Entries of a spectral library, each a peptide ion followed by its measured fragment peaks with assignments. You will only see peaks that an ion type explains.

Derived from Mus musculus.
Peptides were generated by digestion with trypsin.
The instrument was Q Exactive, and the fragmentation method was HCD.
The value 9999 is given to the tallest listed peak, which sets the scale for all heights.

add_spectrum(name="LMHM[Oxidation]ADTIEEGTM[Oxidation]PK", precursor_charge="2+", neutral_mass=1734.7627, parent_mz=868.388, ions={244.165: (5198, "y2+"), 382.190: (9782, "b3+"), 529.222: (3378, "b4+"), 549.269: (2353, "y5+"), 714.331: (9999, "y13-CH4SO++"), 746.328: (8126, "y13++"), 957.485: (2415, "y9-CH4SO+"), 1136.510: (3065, "y10+"), 1207.552: (4085, "y11+"), 1354.582: (2850, "y12+")})
How sure: 0.99

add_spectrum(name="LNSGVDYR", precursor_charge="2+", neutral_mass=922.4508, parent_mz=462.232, ions={72.081: (992, "V immonium"), 86.097: (9999, "L/I immonium"), 87.056: (369, "N immonium"), 112.087: (309, "R-NH3 immonium"), 136.075: (439, "Y immonium"), 158.092: (357, "y1-NH3+"), 175.119: (1080, "y1+"), 200.139: (440, "a2+"), 211.107: (1177, "b2-NH3+"), 228.134: (1901, "b2+"), 298.139: (231, "b3-NH3+"), 338.181: (3942, "y2+"), 552.278: (444, "y4+"), 609.301: (658, "y5+"), 678.311: (240, "y6-H2O+"), 696.329: (1751, "y6+"), 793.348: (233, "y7-NH3+"), 810.367: (386, "y7+")})
How sure: 0.99

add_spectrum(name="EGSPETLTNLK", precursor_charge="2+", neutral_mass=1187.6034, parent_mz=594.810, ions={84.045: (1580, "E-H2O immonium"), 84.081: (2660, "K-NH3 immonium"), 86.097: (6868, "L/I immonium"), 102.055: (1805, "a1+"), 129.102: (4303, "y1-H2O+"), 130.086: (2000, "y1-NH3+"), 147.113: (3309, "y1+"), 157.098: (953, "int SP-CO"), 159.076: (774, "a2+"), 169.060: (1479, "b2-H2O+"), 185.092: (1899, "int SP"), 187.071: (2694, "b2+"), 199.108: (2323, "int PE-CO"), 215.140: (738, "int TL"), 227.102: (5080, "int PE"), 228.132: (744, "int NL"), 256.093: (3412, "b3-H2O+"), 260.197: (1972, "y2+"), 274.103: (1844, "b3+"), 310.139: (1696, "int PET-H2O"), 328.151: (1573, "int PET"), 374.238: (2258, "y3+"), 449.255: (4565, "y8-H2O++"), 458.261: (9999, "y8++"), 475.287: (4213, "y4+"), 588.369: (2606, "y5+"), 689.420: (7259, "y6+"), 800.444: (1440, "y7-H2O+"), 818.459: (3988, "y7+"), 915.518: (4064, "y8+")})
How sure: 0.99

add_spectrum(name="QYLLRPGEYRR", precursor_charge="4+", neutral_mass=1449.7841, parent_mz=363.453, ions={101.071: (390, "a1+"), 112.087: (1474, "R-NH3 immonium"), 127.087: (785, "int PG-CO"), 136.076: (5126, "Y immonium"), 155.081: (364, "int PG"), 175.119: (3152, "y1+"), 239.133: (566, "y3-NH3++"), 247.645: (9999, "y3++"), 270.193: (563, "int LR"), 274.118: (1099, "b2-H2O+"), 275.102: (372, "b2-NH3+"), 284.124: (403, "int PGE"), 311.838: (1327, "y7+++"), 328.697: (343, "b5-H2O++"), 349.533: (5737, "y8+++"), 358.950: (6313, "parent-H2O++++"), 359.201: (5981, "parent-H2O++++ isotope"), 380.690: (663, "y6-NH3++"), 383.278: (498, "int LLR"), 387.229: (6186, "y9+++"), 389.204: (5058, "y6++"), 426.230: (666, "b10+++"), 441.582: (1423, "y10+++"), 458.740: (813, "y7-NH3++"), 470.256: (1378, "b8-H2O++"), 477.258: (332, "y3-NH3+"), 515.284: (1767, "y8-NH3++"), 523.795: (388, "y8++"), 571.823: (633, "y9-NH3++")})
How sure: 0.99